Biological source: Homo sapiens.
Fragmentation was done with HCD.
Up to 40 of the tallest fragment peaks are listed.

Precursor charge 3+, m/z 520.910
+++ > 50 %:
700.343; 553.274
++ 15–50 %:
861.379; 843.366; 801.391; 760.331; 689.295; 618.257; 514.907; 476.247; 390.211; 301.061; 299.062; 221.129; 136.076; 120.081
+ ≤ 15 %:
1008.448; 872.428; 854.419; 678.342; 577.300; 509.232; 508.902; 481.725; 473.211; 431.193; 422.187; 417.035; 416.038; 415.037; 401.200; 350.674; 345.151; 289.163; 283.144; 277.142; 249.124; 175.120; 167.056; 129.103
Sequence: KEMNDAATFYTNR (almost certain)
Modifications: none; Chemical formula: C66H101N19O23S; Monoisotopic mass: 1559.7038 Da; Protein's organism: Homo sapiens; Residues whose order the peaks leave open: K1-D5
Labelled peaks: 553.27: y4, 700.34: y5, 390.21: y3, 514.91: prec-H2O 3+, 120.08: imm(F), 760.33: b7, 801.39: y6, 689.30: b6, 618.26: b5, 861.38: b8, 843.37: b8-H2O, 221.13: TF-CO internal, 136.08: imm(Y), 872.43: y7, 249.12: TF internal, 350.67: y5 2+, 431.19: b8 2+, 1008.45: b9, 422.19: b8-H2O 2+, 345.15: b6 2+, 401.20: y6 2+, 289.16: y2, 854.42: y7-H2O, 277.14: y4 2+, 175.12: y1